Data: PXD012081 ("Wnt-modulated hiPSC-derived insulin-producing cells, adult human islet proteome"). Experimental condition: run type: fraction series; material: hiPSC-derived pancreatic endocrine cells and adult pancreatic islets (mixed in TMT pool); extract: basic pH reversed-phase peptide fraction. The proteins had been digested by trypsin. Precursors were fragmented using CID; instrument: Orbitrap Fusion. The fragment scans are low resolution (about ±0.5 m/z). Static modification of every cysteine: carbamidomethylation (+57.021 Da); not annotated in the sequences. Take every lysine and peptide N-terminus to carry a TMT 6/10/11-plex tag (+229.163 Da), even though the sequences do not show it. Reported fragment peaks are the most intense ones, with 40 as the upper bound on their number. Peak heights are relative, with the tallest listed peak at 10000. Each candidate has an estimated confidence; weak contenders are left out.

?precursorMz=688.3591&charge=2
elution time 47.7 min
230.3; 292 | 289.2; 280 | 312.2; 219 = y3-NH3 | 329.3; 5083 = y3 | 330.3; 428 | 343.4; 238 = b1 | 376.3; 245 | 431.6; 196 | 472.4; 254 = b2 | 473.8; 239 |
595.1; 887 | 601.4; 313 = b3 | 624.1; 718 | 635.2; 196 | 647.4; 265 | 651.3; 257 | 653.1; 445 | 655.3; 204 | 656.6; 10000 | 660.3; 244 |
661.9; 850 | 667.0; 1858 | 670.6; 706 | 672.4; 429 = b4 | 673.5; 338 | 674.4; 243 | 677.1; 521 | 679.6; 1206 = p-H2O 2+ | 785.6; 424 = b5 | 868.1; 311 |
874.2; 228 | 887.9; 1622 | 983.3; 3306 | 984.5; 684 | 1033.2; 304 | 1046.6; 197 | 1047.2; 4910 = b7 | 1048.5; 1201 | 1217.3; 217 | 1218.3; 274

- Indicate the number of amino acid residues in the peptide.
  Its length is 10 residues.

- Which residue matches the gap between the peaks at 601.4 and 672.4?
  The residue matching the gap of 71.0 is alanine (A), residue mass 71.0.

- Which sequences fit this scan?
  #1 IEEALM(+15.99)DPGR (confidence 99%)